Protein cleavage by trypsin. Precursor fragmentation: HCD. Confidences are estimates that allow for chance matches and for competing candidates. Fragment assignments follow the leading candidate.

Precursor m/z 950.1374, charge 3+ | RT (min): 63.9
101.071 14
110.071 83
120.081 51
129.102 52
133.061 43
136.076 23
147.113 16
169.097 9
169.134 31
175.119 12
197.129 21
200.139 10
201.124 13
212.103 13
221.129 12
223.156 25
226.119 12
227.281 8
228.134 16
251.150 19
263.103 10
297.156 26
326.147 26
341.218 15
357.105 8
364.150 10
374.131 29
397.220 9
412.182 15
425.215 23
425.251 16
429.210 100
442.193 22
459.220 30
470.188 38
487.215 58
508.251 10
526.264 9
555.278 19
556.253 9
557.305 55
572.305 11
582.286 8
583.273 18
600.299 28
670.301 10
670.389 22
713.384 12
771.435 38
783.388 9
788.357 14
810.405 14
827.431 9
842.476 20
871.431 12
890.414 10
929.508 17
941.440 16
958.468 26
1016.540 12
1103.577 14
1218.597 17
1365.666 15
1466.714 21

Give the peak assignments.
120.08 [F immonium], 133.06 [y1], 169.10 [int. PA], 200.14 [int. NI-28], 201.12 [int. VT], 212.10 [int. PN], 226.12 [int. PAG], 228.13 [int. NI], 263.10 [int. FD], 297.16 [int. PAGA], 326.15 [int. PNN], 341.22 [int. NII], 357.11 [b4-17], 364.15 [int. TFD], 374.13 [b4], 412.18 [y5-17], 425.22 [int. PNNV], 429.21 [y5], 459.22 [a5], 470.19 [b5-17], 487.22 [b5], 526.26 [int. PNNVT], 557.31 [y6], 572.31 [a6], 582.29 [b6-18], 583.27 [b6-17], 600.30 [b6], 670.39 [y7], 713.38 [b7], 771.44 [y8], 783.39 [y16^2], 810.41 [b8-17], 827.43 [b8], 842.48 [y9], 929.51 [y10], 941.44 [b9-17], 958.47 [b9], 1016.54 [y11], 1103.58 [y12], 1218.60 [y13], 1365.67 [y14], 1466.71 [y15]

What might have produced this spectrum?
SGDNIILNMPNNVTFDSSSATLKPAGAN, probability 0.99

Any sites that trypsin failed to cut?
No missed sites.